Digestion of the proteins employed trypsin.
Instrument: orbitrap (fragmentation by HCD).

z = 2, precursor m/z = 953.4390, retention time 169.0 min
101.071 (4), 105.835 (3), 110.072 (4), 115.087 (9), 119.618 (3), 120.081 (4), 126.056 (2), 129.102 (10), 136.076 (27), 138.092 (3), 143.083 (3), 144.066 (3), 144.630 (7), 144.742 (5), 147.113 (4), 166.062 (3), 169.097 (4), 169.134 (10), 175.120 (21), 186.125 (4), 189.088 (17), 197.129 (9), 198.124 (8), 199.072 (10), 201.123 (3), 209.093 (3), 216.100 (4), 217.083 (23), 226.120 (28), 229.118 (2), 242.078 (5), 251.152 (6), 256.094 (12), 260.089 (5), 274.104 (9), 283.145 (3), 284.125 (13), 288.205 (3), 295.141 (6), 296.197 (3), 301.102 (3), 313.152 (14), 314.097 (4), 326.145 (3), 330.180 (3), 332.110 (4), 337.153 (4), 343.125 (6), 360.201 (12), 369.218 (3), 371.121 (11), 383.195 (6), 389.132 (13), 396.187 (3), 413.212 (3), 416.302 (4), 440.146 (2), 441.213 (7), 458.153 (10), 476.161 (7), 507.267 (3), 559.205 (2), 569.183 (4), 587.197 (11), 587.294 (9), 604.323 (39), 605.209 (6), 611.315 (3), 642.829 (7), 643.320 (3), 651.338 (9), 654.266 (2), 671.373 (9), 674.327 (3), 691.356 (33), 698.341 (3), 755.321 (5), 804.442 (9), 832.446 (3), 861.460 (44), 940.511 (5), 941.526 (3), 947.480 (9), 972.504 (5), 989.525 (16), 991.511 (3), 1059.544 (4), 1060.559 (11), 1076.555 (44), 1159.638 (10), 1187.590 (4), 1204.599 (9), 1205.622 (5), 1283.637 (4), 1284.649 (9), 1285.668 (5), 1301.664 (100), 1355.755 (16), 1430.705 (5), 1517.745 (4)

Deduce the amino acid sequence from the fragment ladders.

The 2+ precursor at m/z 953.4390 corresponds to a neutral mass of 1904.863 Da.

Reading from the C-terminal end, the y series starts at water plus a proton (19.018):
y1 175.120: +156.102 = R
y3 360.201: +185.081 = perhaps A + N, or G + Q (order unknown)
y4 507.267: +147.066 = F
y5 604.323: +97.056 = P
y6 691.356: +87.033 = S
y7 804.442: +113.086 = L/I
y8 861.460: +57.018 = G
y9 989.525: +128.065 = Q
y10 1076.555: +87.030 = S
y11 1204.599: +128.044 = Q
y12 1301.664: +97.065 = P
y13 1430.705: +129.041 = E
y14 1517.745: +87.040 = S
MH+ exceeds the last y ion by 388.13, corresponding to a gap, not read here

The b-ion series, read from the N-terminus, with a start of 1.007 (one proton):
b2 217.083: +216.076 = perhaps C + L/I, or D + T, or E + S (order unknown)
b3 274.104: +57.021 = G
b4 389.132: +115.028 = D
b5 476.161: +87.029 = S
b6 605.209: +129.048 = E

Result: <gap 216.076>GDSEPQSQGLSPF<gap 185.081>R, incomplete where a mass is shown. L = Leu or Ile.

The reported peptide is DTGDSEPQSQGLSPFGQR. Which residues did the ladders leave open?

216.076 Da is DT, whose residues add up to 216.075.
185.081 Da is GQ, whose residues add up to 185.080.
Whole peptide: calculated 1904.850 Da, measured 1904.863.

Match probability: 99%
Annotation:
175.120 → y1
360.201 → y3
507.267 → y4
604.323 → y5
691.356 → y6
804.442 → y7
861.460 → y8
989.525 → y9
1076.555 → y10
1204.599 → y11
1301.664 → y12
651.338 → y12(2+)
1430.705 → y13
1517.745 → y14
217.083 → b2
274.104 → b3
389.132 → b4
476.161 → b5
605.209 → b6
587.294 → y5-NH3
674.327 → y6-NH3
972.504 → y9-NH3
1187.590 → y11-NH3
1284.649 → y12-NH3
642.829 → y12-NH3(2+)
199.072 → b2-H2O
256.094 → b3-H2O
371.121 → b4-H2O
458.153 → b5-H2O
587.197 → b6-H2O
189.088 → a2
198.124 → internal PQ-CO
201.123 → internal LS
216.100 → internal QS
226.120 → internal PQ
242.078 → internal GDS-H2O
260.089 → internal GDS
295.141 → internal PQS-H2O
313.152 → internal PQS
314.097 → internal DSE-H2O
332.110 → internal DSE
441.213 → internal PQSQ
611.315 → internal PQSQGL
101.071 → Q immonium
120.081 → F immonium